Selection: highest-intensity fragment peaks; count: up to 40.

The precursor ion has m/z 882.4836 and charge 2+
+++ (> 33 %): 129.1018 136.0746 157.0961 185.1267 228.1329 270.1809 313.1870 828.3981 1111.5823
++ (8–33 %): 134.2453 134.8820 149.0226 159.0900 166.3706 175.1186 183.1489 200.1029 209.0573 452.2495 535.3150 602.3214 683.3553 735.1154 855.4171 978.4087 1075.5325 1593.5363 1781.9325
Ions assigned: 855.42 y7, 1111.58 y10, 157.10 b2, 270.18 b3, 452.25 b5-NH3, 129.10 a2, 185.13 internal LA, 200.10 internal AQ, 313.19 internal LAQ, 136.07 immonium Y
Best match: GVLAQAIGAKPTFQYSI
Reliability: 90%
Chemical formula: C82H130N20O23 | Calculated mass: 1762.9618 Da | Mass error: -5.2 ppm | Matched intensity: 53% | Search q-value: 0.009 | Source protein: sulfate adenylyltransferase (cysNC, A0A0K2G723) | Location: 600-616 | Residues the ladder does not order: G1-V2, A4-I7, G8-K10, P11-I17

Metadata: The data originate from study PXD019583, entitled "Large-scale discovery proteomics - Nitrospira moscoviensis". Source species: Nitrospira moscoviensis. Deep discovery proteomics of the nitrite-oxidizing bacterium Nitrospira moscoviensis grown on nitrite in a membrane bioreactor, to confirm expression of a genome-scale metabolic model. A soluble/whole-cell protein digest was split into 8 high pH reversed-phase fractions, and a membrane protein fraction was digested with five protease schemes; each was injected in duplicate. Digestion was done with trypsin. The mass spectrometer used for acquisition was Q Exactive.